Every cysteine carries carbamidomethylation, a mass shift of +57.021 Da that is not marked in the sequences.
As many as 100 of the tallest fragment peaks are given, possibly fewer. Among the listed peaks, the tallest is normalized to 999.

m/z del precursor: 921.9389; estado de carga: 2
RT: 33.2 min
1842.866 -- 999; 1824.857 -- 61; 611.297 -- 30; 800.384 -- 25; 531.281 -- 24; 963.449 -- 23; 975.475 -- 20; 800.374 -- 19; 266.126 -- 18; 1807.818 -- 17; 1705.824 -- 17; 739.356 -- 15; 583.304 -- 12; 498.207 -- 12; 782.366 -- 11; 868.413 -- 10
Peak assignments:
266.126: b2
498.207: b4
583.304: a5
611.297: b5
739.356: b6
868.413: b7
975.475: y9
1705.824: y15
1842.866: precursor
Sequences that fit:
* HQTMIQETDLADIDGR (confidence 90%)
Modifications: none; Molecular formula: C75H123N23O29S; Precursor mass error: +3.0 ppm; Intensity explained: 86%; Bond coverage: 6 of 15; Protein's organism: Caulobacter vibrioides; Neutral mass: 1841.863 Da; Order not fixed by the main ion series: T3-M4, T8-R16

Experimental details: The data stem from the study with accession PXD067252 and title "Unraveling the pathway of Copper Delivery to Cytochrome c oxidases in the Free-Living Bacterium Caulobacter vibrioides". This sample is of Caulobacter vibrioides NA1000 origin. Experimental condition: strain: NA1000; material: whole cells. The proteins underwent trypsin digestion. Spectra from timsTOF Pro.